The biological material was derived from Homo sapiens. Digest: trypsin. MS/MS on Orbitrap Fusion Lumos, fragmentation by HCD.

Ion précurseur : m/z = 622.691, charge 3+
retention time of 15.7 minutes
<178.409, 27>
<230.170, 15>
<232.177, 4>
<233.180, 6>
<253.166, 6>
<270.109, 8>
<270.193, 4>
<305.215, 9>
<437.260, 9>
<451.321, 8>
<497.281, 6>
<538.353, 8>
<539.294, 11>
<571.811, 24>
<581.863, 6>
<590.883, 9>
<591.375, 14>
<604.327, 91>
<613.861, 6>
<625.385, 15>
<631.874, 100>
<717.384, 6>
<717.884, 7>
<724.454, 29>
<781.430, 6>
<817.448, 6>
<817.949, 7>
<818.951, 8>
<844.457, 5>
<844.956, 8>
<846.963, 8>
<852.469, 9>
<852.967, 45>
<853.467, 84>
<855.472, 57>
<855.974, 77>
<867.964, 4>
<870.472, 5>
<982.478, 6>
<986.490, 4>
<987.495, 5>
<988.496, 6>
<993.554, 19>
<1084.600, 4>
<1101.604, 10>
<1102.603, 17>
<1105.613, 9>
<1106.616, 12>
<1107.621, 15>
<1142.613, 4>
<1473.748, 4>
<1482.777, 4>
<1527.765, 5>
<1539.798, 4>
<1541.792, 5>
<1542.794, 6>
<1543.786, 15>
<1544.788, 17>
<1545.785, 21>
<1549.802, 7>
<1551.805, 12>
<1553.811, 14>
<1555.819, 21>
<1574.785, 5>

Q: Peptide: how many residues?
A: 12 residues.

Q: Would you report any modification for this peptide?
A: Yes, the peptide is modified: a TMTpro tag on the N-terminus and a TMTpro tag on K12.

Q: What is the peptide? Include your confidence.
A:
  (tmtpro)-PSDLRPGDVSSK(tmtpro) (0.99)

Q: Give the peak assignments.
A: int. PGD 270.109 | tag ion 305.215 | b5++ 437.260 | y1 451.321 | y7++ 497.281 | y2 538.353 | b8++ 571.811 | b3 604.327 | y3 625.385 | y9++ 631.874 | y4 724.454 | y7 993.554 | b8 1142.613

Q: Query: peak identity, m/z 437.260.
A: It is b5++ at m/z 437.260: the first 5 residues (PSDLR), charge 2+.

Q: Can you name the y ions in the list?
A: y1, y2, y3, y4, y7 and y9.

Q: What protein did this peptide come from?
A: Caldesmon (CALD1, Q05682), residues 764 to 775.

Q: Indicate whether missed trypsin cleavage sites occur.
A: The peptide contains none.